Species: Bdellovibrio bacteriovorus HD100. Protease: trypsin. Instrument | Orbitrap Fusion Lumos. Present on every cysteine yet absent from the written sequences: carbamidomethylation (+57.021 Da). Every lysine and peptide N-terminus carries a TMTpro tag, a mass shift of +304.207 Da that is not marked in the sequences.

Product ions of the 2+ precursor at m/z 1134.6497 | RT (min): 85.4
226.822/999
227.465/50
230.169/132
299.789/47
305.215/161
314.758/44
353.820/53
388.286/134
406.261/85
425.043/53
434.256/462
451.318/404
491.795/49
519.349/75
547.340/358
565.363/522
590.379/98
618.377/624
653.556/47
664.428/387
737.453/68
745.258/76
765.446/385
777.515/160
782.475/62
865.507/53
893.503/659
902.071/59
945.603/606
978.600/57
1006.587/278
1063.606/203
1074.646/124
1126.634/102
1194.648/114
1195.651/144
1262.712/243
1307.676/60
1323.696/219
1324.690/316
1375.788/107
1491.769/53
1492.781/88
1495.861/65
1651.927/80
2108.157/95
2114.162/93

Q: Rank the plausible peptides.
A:
- ELAFQIGMEPAIVNK (prob. 0.99)

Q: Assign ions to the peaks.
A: intact tag 305.215; a1 406.261; b1 434.256; y1 451.318; a2 519.349; b2 547.340; y2 565.363; a3 590.379; b3 618.377; y3 664.428; a4 737.453; b4 765.446; y4 777.515; a5 865.507; b5 893.503; y6 945.603; b6 1006.587; b7 1063.606; y7 1074.646; b8 1194.648; b8 iso1 1195.651; y9 1262.712; b9 1323.696; b9 iso1 1324.690; y10 1375.788; b11 1491.769; b11 iso1 1492.781